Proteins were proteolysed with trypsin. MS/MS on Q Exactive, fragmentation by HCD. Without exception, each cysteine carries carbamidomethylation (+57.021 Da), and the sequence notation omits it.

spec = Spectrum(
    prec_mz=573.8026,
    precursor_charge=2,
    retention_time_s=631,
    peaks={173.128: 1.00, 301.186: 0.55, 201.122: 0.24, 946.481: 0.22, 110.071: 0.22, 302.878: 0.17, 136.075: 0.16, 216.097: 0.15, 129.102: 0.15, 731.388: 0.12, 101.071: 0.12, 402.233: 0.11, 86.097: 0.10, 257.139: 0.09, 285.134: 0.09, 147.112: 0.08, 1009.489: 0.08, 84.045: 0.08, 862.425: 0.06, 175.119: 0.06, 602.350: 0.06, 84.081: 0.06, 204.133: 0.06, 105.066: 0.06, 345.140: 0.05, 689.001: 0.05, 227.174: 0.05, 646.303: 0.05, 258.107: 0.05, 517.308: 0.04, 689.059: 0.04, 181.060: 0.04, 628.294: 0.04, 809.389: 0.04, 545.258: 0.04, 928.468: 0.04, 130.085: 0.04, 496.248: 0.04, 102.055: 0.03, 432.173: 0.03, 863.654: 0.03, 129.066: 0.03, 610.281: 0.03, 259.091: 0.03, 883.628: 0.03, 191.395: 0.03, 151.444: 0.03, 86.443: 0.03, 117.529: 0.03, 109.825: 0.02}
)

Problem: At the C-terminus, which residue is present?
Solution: The residue is lysine (K).

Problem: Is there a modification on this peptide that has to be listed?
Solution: Negative.

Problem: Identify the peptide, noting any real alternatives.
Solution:
  TVSQESLTPGK, 99%

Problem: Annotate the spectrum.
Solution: [(84.05, "Imm-E-H2O"), (84.08, "Imm-K-NH3"), (86.10, "Imm-L/I"), (101.07, "Imm-Q"), (102.06, "Imm-E"), (129.10, "y1-H2O"), (130.09, "y1-NH3"), (147.11, "y1"), (173.13, "a2"), (201.12, "b2"), (204.13, "y2"), (216.10, "int(SQ)"), (258.11, "int(QE)"), (301.19, "y3"), (345.14, "int(SQE)"), (402.23, "y4"), (432.17, "int(SQES)"), (545.26, "b5"), (602.35, "y6"), (731.39, "y7"), (928.47, "y9-H2O"), (946.48, "y9")]

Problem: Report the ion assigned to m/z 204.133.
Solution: The annotation at m/z 204.133 is y2, which stands for the last 2 residues (GK), charge 1+.